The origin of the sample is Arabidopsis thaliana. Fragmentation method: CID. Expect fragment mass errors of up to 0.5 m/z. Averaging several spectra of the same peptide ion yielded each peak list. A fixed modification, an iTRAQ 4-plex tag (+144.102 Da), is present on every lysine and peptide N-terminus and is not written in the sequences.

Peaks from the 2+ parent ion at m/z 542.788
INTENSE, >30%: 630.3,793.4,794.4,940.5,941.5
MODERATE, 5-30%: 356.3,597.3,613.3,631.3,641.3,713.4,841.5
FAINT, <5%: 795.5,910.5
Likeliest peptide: FYWAPTR (99%)
Molecular formula: C51[13C]3H73N12[15N]O11
Calculated mass: 1083.5624 Da
Matched intensity: 62%
Protein: Ribulose bisphosphate carboxylase/oxygenase activase, chloroplastic (RCA, P10896)
Protein positions: 303-309
Protein's organism: Arabidopsis thaliana
Fragment annotation: 356.3 (y3-NH3) | 613.3 (a3) | 630.3 (y5) | 631.3 (y5 13C) | 641.3 (b3) | 793.4 (y6) | 794.4 (y6 13C) | 910.5 (b6)